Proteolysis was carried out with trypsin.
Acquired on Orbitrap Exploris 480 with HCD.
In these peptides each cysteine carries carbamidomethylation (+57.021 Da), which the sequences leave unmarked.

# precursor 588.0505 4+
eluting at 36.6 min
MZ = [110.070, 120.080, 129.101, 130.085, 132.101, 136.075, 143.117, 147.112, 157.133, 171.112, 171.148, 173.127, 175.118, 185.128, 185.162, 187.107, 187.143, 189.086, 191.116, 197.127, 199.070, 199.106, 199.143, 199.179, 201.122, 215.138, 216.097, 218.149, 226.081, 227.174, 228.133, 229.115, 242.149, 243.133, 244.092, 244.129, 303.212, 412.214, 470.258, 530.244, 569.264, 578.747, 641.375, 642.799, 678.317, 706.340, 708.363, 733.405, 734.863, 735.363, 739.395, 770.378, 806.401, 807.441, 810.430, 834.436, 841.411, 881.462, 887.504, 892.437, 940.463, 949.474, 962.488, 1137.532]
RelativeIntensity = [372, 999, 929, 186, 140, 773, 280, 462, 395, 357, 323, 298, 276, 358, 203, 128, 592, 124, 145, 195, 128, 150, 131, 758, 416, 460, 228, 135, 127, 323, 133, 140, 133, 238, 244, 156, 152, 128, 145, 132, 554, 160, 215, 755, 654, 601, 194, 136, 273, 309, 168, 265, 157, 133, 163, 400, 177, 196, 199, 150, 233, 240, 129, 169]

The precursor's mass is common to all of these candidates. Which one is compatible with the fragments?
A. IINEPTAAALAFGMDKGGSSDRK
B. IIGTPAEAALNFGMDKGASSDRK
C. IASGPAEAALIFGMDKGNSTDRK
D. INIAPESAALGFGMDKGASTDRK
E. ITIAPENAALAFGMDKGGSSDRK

A. The number of matched b and y ions is 17 for A, 3 for B, 7 for C, 3 for D and 15 for E.

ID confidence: 99%
Peaks accounted for: 120.080 = imm(F), 129.101 = y1-18, 130.085 = y1-17, 147.112 = y1, 157.133 = internal-AL-28, 171.112 = internal-PT-28, 185.128 = internal-AL, 199.106 = internal-PT, 199.179 = a2, 216.097 = internal-NE-28, 226.081 = internal-NE-18, 227.174 = b2, 228.133 = internal-IN, 244.092 = internal-NE, 244.129 = internal-DK, 303.212 = y2, 412.214 = internal-PTAAA, 470.258 = b4, 569.264 = y11(2+), 642.799 = y12(2+), 678.317 = y13(2+), 706.340 = y7, 734.863 = y14(2+), 735.363 = y14(2+) M+1, 739.395 = b7, 770.378 = y15(2+), 810.430 = b8, 834.436 = y8, 841.411 = y17(2+), 881.462 = b9, 940.463 = y19(2+), 1137.532 = y11